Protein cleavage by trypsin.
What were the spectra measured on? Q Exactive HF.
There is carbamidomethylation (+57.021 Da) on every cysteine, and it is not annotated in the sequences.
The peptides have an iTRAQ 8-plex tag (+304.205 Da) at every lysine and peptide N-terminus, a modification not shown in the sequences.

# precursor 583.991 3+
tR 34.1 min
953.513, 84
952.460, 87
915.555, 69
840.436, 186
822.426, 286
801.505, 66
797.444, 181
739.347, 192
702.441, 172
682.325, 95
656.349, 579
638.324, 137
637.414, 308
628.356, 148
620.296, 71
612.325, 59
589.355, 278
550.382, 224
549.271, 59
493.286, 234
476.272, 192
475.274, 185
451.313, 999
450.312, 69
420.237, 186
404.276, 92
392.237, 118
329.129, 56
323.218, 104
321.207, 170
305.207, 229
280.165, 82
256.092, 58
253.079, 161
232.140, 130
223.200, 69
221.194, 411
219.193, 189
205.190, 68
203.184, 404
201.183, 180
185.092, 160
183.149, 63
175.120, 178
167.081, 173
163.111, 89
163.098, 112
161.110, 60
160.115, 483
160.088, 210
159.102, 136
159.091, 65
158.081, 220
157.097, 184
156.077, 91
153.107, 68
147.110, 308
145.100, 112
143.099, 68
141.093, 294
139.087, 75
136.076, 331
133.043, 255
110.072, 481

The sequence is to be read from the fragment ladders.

Since the precursor at m/z 583.991 has charge 3+, its neutral mass is 1748.951 Da.

The y series is read from the C-terminus and starts from water plus a proton (19.018):
y1 451.313: +432.295 = K(+304.21)
y2 550.382: +99.069 = V
y3 637.414: +87.032 = S
y4 797.444: +160.030 = C(+57.02)
Spacing between the final y ion and MH+: 952.51 = residues left unassigned

In the b series, reading runs from the N-terminus and begins at a proton (1.007):
b1 392.237: +391.230 = S with the terminal +304.21
b2 493.286: +101.049 = T
b3 656.349: +163.063 = Y
b5 840.436: +184.087 = a gap consistent with P + S
b6 953.513: +113.077 = L/I

Putting the steps together: STY[184.087 Da]LCSVK. This is not a full sequence. Leu and Ile weigh the same, so both are written L.

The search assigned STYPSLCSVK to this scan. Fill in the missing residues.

- PS: calculated 184.085, observed 184.087
Whole peptide: calculated 1748.959 Da, measured 1748.951.

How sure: high, 99%
Ion assignments:
immonium C(cam) 133.043
immonium Y 136.076
whole tag 305.207
b1 392.237
y1 451.313
b2-H2O 475.274
b2 493.286
y2 550.382
a3 628.356
y3 637.414
b3 656.349
y4 797.444
b5-H2O 822.426
b5 840.436
b6 953.513